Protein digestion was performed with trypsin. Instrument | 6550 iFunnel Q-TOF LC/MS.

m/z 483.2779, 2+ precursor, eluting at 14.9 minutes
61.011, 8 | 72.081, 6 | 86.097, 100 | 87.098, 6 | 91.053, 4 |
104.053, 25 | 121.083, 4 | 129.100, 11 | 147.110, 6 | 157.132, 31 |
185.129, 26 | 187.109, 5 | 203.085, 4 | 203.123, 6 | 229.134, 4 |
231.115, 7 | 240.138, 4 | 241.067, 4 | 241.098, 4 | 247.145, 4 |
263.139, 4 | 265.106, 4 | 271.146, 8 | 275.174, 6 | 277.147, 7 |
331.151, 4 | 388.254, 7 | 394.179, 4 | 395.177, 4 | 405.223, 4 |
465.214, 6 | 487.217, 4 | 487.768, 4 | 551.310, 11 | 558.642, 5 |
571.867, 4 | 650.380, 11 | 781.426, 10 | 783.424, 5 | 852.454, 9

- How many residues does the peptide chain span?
  The peptide has 9 residues.

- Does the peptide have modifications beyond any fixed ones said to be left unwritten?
  No modifications to list.

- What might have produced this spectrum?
  LAMVYLGAK, probability 99%

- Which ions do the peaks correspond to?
  147.110 y1 | 275.174 y3 | 388.254 y4 | 551.310 y5 | 650.380 y6 | 781.426 y7 | 852.454 y8 | 185.129 b2 | 129.100 y1-H2O | 157.132 a2 | 203.085 int(AM) | 231.115 int(MV) | 263.139 int(VY) | 394.179 int(MVY) | 465.214 int(AMVY) | 72.081 imm(V) | 86.097 imm(L/I) | 104.053 imm(M)